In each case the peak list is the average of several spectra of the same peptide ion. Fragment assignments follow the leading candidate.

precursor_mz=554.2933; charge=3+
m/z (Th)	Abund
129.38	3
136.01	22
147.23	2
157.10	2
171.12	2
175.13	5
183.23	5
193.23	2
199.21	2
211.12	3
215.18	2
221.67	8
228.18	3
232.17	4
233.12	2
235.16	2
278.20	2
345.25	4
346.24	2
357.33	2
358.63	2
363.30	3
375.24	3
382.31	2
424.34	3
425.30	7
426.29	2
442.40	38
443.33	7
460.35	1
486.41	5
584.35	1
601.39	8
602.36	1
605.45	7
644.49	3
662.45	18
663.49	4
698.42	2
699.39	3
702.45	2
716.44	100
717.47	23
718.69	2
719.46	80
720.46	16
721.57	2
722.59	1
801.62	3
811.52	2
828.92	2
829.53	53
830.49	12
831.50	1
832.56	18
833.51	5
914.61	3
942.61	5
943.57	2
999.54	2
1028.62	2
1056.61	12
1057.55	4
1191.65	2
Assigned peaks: 716.44 (b6), 719.46 (y7), 829.53 (b7), 442.40 (y4), 717.47 (b6 iso1), 136.01 (imm Y), 832.56 (y8), 662.45 (y6), 720.46 (y7 iso1), 830.49 (b7 iso1), 1056.61 (b10), 601.39 (b5), 221.67 (y4^2+), 425.30 (y4-NH3), 443.33 (y4 iso1), 605.45 (y5), 942.61 (b8), 833.51 (y8 iso1), 175.13 (y1), 486.41 (b4), 232.17 (y2), 1057.55 (b10 iso1), 663.49 (y6 iso1), 345.25 (y3), 699.39 (b6-NH3), 424.34 (y4-H2O), 698.42 (b6-H2O), 426.29 (y4-NH3 iso1), 943.57 (b8 iso1), 357.33 (b3), 602.36 (b5 iso1)
Candidate: RSLEDDILGGYPIGR (confident, 99%)
Mods: none
Formula: C72H117N21O24
Monoisotopic mass: 1659.8580 Da
Explained intensity: 87%
Bond coverage: 12 of 14
Residues whose order the peaks leave open: R1-L3

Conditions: The sample was prepared from Zea mays. The method of fragmentation was HCD. MS2 resolution: low (0.5 m/z tolerance).